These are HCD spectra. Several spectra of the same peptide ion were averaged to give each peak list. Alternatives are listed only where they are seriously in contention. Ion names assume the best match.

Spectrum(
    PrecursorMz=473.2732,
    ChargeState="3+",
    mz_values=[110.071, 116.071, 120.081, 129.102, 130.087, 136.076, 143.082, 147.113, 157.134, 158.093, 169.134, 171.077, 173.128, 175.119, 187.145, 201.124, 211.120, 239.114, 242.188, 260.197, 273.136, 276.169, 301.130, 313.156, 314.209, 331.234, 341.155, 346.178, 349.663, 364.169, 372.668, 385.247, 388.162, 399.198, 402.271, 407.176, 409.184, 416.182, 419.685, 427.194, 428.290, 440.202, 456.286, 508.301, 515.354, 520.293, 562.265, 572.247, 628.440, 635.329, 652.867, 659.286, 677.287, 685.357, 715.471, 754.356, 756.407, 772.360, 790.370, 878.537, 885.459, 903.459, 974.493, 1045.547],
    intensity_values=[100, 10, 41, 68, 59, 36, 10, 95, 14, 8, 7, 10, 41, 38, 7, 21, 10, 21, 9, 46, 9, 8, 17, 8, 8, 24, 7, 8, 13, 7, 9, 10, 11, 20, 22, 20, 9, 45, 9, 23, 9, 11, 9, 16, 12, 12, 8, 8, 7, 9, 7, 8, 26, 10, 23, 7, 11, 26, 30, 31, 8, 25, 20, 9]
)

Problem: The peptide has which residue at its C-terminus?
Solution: K (lysine).

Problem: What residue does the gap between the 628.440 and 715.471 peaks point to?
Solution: The peaks are 87.031 apart, matching serine (S) with residue mass 87.032.

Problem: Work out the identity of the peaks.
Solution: 110.071 (imm(H)) | 147.113 (y1) | 129.102 (y1-18) | 130.087 (y1-17) | 260.197 (y2) | 173.128 (a2) | 136.076 (imm(Y)) | 878.537 (y8) | 790.370 (b7) | 772.360 (b7-18) | 903.459 (b8) | 331.234 (y3) | 715.471 (y7) | 427.194 (internal-STTH) | 402.271 (y4) | 239.114 (internal-TH) | 201.124 (b2) | 301.130 (internal-HY) | 508.301 (y9^2+) | 515.354 (y5) | 388.162 (internal-HYS) | 211.120 (internal-TH-28) | 385.247 (y4-17) | 143.082 (internal-AA) | 242.188 (y2-18) | 273.136 (internal-HY-28) | 314.209 (y3-17) | 628.440 (y6) | 652.867 (y12^2+)

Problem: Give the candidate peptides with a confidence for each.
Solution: ISTTHYSLLAALK (secure, 99%)

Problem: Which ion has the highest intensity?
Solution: You are looking at imm(H) at m/z 110.071, which corresponds to the immonium ion of histidine.

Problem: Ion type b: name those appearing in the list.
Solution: b2, b7 and b8.

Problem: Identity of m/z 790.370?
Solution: That's b7 at m/z 790.370, in other words the first 7 residues (ISTTHYS), charge 1+.

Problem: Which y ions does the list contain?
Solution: y1, y2, y3, y4, y5, y6, y7, y8, y9 and y12.